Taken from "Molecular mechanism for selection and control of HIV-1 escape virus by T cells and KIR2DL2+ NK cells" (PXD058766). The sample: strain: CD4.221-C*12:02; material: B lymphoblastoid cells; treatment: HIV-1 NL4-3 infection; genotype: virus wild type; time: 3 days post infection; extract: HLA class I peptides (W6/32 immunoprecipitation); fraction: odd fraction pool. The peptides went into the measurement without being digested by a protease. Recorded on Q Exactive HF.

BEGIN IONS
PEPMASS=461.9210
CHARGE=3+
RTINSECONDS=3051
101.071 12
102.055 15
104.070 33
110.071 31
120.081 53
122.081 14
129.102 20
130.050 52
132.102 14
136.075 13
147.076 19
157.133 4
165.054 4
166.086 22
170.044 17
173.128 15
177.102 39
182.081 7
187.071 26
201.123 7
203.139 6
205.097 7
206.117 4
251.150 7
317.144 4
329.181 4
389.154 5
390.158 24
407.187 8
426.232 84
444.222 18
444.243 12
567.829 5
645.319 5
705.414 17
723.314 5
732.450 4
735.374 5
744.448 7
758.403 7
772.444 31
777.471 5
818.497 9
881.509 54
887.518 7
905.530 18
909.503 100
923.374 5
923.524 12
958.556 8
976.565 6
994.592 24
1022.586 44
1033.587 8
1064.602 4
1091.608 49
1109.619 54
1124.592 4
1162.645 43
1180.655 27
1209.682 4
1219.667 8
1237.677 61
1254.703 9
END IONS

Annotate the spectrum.
- y1, 147.076
- b2, 205.097
- b7, 772.444
- b8, 909.503
- b9, 1022.586
- b10, 1109.619
- b11, 1180.655
- b12, 1237.677
- y1-17, 130.050
- y2-17, 187.071
- y9-18, 976.565
- y10-18, 1033.587
- b10-18, 1091.608
- b11-18, 1162.645
- b12-18, 1219.667
- a2, 177.102
- a7, 744.448
- a8, 881.509
- a9, 994.592
- a12, 1209.682
- internal-LS-28, 173.128
- internal-LS, 201.123
- internal-LH, 251.150
- internal-LSAG, 329.181
- imm Q, 101.071
- imm H, 110.071
- imm F, 120.081

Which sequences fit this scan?
GFQGRLLHLSAGQ
Est. probability: 99%
Other possibilities: n/a

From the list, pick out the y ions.
y1.